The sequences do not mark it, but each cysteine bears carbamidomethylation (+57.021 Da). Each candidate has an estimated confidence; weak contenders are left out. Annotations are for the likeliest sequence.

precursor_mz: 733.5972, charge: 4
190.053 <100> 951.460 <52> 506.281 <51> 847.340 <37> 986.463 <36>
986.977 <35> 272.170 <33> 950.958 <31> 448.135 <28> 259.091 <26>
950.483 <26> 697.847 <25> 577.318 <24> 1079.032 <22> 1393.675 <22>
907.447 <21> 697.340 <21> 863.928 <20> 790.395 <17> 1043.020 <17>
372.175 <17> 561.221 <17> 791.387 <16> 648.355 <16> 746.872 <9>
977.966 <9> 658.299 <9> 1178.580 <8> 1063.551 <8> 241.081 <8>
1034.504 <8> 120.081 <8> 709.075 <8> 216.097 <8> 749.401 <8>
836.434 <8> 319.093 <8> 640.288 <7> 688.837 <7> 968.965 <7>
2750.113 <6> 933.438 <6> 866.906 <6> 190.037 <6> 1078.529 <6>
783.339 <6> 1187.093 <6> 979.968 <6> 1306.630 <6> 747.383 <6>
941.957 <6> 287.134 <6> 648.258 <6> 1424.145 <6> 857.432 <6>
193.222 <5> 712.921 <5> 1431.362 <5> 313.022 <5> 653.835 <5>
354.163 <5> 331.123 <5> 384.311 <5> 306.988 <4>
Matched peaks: 272.170 = y2+ +PR; 506.281 = y4+ +PH; 577.318 = y5+ +A; 648.355 = y6+ +A; 749.401 = y7+ +T; 836.434 = y8+ +S; 950.483 = y9+ +N; 1063.551 = y10+ +L; 1178.580 = y11+ +D; 1306.630 = y12+ +Q; 653.835 = y12++; 1393.675 = y13+ +S; 697.340 = y13++; 746.872 = y14++ +V; 790.395 = y15++ +S; 863.928 = y16++ +F; 907.447 = y17++ +S; 950.958 = y18++ +S; 986.463 = y19++ +A; 1043.020 = y20++ +L; 1078.529 = y21++ +A; 190.053 = b1+ +(ac)-M(ox); 319.093 = b2+ +E; 448.135 = b3+ +E; 561.221 = b4+ +L; 648.258 = b5+ +S; 847.340 = b7+ +QA; 933.438 = y9-NH3+; 688.837 = y13-NH3++; 941.957 = y18-H2O++; 977.966 = y19-NH3++; 1034.504 = y20-NH3++; 216.097 = internal SQ; 241.081 = internal EE-H2O; 259.091 = internal EE; 287.134 = internal SQA; 331.123 = internal SQD; 354.163 = internal EEL-H2O; 372.175 = internal EEL; 120.081 = imm. F; 697.847 = y13++ 13C; 951.460 = y18++ 13C
Putative peptide: (ac)-M(ox)EELSQALASSFSVSQDLNSTAAPHPR
Estimated probability: 0.99
Bonds covered: 24 of 26; Protein match: Snurportin-1 (SNUPN, O95149); Protein positions: 1-27; Neutral mass: 2930.360 Da

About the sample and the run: Sample origin: Homo sapiens. Proteins were digested with trypsin. Fragmentation: HCD.